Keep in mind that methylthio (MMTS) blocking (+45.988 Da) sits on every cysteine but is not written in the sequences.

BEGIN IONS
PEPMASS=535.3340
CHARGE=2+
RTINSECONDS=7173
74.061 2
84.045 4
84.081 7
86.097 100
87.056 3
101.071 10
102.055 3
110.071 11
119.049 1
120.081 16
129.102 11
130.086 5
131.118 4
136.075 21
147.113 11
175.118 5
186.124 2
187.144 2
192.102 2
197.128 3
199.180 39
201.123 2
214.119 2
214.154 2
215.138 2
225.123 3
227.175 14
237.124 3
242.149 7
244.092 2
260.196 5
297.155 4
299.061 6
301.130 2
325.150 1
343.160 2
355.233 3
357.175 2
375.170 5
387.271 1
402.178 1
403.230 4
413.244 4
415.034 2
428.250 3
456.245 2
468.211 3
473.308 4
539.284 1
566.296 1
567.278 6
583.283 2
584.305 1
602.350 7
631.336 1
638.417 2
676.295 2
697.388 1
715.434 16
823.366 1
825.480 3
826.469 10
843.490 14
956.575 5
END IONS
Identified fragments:
m/z 84.05: E-H2O immonium
m/z 84.08: K-NH3 immonium
m/z 86.10: L/I immonium
m/z 87.06: N immonium
m/z 101.07: Q immonium
m/z 102.06: E immonium
m/z 129.10: y1-H2O
m/z 130.09: y1-NH3
m/z 147.11: y1
m/z 186.12: internal NV-CO
m/z 199.18: a2
m/z 214.12: internal NV
m/z 214.15: internal LQ-CO
m/z 227.18: b2
m/z 242.15: internal LQ
m/z 244.09: internal EN
m/z 260.20: y2
m/z 325.15: internal ENV-H2O
m/z 343.16: internal ENV
m/z 355.23: b3
m/z 357.18: internal LEN
m/z 413.24: y7-H2O 2+
m/z 456.25: internal LENV
m/z 473.31: y4
m/z 602.35: y5
m/z 715.43: y6
m/z 825.48: y7-H2O
m/z 826.47: y7-NH3
m/z 843.49: y7
m/z 956.58: y8
Proposed sequence: ILQLENVLK
Estimated probability: 0.99
Modified residues: none | Formula: C49H88N12O14 | Calculated mass: 1068.6543 Da | Precursor error: -0.8 ppm | Matched intensity: 71% | Bond coverage: 7 of 8 | From protein: Translation initiation factor RLI1 (RLI1, Q03195) | Residues: 208-216 | Organism: Saccharomyces cerevisiae | Order taken from the database: N6-V7

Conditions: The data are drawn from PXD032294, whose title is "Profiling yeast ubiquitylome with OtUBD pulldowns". Sample organism: Saccharomyces cerevisiae. The sample: material: whole cell lysate, affinity pulldown eluate; medium: YPD; time: mid-exponential phase. Proteolytic enzyme: trypsin. Source instrument: Q Exactive.